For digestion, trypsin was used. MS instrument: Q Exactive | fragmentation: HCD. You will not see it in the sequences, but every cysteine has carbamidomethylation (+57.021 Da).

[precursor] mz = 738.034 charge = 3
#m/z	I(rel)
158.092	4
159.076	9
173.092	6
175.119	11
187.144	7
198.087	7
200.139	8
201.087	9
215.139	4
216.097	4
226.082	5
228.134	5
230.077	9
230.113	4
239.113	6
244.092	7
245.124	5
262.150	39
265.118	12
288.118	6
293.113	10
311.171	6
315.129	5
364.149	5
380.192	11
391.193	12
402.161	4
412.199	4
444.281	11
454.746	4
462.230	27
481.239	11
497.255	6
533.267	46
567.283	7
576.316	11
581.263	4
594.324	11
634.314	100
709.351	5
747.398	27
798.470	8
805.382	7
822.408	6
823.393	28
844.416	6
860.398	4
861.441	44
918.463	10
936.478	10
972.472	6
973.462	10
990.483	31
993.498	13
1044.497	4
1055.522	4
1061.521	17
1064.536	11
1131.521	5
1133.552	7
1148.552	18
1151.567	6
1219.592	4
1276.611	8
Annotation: 175.119 y1 +R, 262.150 y2 +S, 391.193 y3 +E, 462.230 y4 +A, 533.267 y5 +A, 634.314 y6 +T, 747.398 y7 +L, 861.441 y8 +N, 990.483 y9 +E, 1061.521 y10 +A, 1148.552 y11 +S, 1219.592 y12 +A, 1276.611 y13 +G, 380.192 b3 +LEH, 481.239 b4 +T, 594.324 b5 +I, 709.351 b6 +N[Deamidated], 823.393 b7 +N, 412.199 b7^2, 936.478 b8 +L, 993.498 b9 +G, 497.255 b9^2, 1064.536 b10 +A, 1151.567 b11 +S, 158.092 y1-17, 245.124 y2-17, 844.416 y8-17, 972.472 y9-18, 973.462 y9-17, 1044.497 y10-17, 1131.521 y11-17, 576.316 b5-18, 805.382 b7-18, 918.463 b8-18, 1133.552 b11-18, 567.283 b11-18^2, 215.139 a2, 159.076 int. AS, 173.092 int. TA, 198.087 int. GAS-18, 200.139 int. NL-28, 201.087 int. AE, 216.097 int. GAS, 226.082 int. EN-18, 228.134 int. NL, 230.077 int. N[Deamidated]N, 230.113 int. ASA, 239.113 int. HT, 244.092 int. EN, 288.118 int. SAE, 315.129 int. AEN, 402.161 int. SAEN
Assignment: LEHTIN[Deamidated]NLGASAENLTAAESR (fairly confident); else LEHTINN[Deamidated]LGASAENLTAAESR (doubtful)
Backbone bonds with an ion: 18 of 20
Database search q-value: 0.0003